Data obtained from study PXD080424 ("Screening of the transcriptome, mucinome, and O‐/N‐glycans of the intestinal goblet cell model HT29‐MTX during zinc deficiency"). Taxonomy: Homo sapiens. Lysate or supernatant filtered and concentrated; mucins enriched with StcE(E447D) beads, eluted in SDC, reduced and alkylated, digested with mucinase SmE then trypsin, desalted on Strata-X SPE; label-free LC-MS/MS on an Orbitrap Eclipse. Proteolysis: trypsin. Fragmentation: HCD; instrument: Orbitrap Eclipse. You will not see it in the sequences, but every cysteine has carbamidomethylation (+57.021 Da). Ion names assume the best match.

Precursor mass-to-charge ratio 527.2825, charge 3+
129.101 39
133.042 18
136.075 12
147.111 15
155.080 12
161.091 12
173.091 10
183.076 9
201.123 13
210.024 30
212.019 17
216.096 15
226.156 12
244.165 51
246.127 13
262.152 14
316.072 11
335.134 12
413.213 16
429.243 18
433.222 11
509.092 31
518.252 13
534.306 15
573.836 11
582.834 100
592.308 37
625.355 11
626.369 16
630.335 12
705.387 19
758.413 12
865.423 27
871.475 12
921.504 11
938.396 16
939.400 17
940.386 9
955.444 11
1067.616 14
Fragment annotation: {"147.111": "y1", "244.165": "y2", "630.335": "y5", "758.413": "y6", "871.475": "y7", "1067.616": "y9", "534.306": "y9^2", "582.834": "y10^2", "129.101": "y1-H2O", "226.156": "y2-H2O", "573.836": "y10-H2O^2", "183.076": "b2-H2O", "173.091": "a2"}
Call: EATNPPVIQEEKPK
Probability correct: 0.99
PTMs: none
Molecular formula: C69H114N18O24
Mass error: +0.2 ppm
Protein: Protein disulfide-isomerase A3 (PDIA3, P30101)
Protein positions: 483-496
Organism: Homo sapiens
Order taken from the database: E1-N4, P6-V7, E10-K12